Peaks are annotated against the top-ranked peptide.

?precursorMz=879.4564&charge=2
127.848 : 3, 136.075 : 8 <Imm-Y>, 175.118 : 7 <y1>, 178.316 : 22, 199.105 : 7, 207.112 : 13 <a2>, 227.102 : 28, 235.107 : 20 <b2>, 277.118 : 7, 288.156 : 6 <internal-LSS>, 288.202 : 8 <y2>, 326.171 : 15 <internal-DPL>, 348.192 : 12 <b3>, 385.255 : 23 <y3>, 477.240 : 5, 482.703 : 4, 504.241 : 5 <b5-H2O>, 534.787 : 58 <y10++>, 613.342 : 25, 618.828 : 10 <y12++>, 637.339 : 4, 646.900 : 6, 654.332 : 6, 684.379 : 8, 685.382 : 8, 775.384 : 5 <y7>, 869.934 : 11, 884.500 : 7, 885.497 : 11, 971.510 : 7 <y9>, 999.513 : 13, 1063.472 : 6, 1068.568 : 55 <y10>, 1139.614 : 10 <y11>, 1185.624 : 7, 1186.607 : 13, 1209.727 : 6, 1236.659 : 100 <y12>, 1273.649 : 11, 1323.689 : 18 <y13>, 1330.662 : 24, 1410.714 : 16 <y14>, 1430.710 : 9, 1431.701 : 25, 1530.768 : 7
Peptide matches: {"AYLSSPAPPVTSSDPLR": 0.99}
Calculated monoisotopic mass: 1756.8996 Da | Mass error: -0.7 ppm | Intensity explained: 58% | Protein's organism: Rhodotorula toruloides | Observed mass: 1756.898 Da | Residues the ladder does not order: A1-Y2, P9-V10, T11-D14

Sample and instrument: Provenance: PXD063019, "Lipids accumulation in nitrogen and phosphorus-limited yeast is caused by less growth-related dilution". The study's record names Yarrowia lipolytica and Rhodotorula toruloides. Experimental condition: strain: IFO0880; material: cells; method: label-free data-dependent acquisition, Orbitrap Fusion Lumos. Protease used: trypsin. Acquired with HCD fragmentation.